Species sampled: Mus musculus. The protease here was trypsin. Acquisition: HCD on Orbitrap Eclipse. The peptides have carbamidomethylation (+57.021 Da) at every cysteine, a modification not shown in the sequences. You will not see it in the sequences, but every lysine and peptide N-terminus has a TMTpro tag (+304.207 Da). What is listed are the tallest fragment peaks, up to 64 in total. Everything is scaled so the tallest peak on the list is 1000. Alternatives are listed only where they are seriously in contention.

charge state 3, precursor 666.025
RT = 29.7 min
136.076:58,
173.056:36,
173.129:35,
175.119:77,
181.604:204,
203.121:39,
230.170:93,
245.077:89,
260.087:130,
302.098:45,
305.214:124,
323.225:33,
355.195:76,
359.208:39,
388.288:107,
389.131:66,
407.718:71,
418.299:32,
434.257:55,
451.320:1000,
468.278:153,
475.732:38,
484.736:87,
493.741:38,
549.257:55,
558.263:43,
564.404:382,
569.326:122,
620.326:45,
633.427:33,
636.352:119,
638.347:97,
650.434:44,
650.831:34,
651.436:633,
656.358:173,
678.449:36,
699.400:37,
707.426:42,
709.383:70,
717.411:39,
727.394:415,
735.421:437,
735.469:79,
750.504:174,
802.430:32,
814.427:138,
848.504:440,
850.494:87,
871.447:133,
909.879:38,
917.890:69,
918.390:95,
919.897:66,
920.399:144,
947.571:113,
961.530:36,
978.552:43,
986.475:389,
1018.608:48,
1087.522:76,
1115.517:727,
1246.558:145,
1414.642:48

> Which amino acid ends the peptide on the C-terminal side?
Lysine, written K.

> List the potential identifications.
YTSASGDEMVSLK (prob. 0.99)

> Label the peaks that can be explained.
{"Imm-Y": 136.076, "int(GD)": 173.056, "int(DE)": 245.077, "int(SGD)": 260.087, "int(GDE)": 302.098, "cleaved tag": 305.214, "int(SGDE)": 389.131, "y1": 451.320, "b1": 468.278, "y2": 564.404, "b2": 569.326, "y3-H2O": 633.427, "b3-H2O": 638.347, "y3": 651.436, "b3": 656.358, "a4": 699.400, "b4-H2O": 709.383, "b4": 727.394, "y4": 750.504, "b5": 814.427, "b6": 871.447, "b7": 986.475, "a8": 1087.522, "b8": 1115.517, "b9": 1246.558, "b11-H2O": 1414.642}

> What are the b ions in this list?
b1, b2, b3, b4, b5, b6, b7, b8 and b9.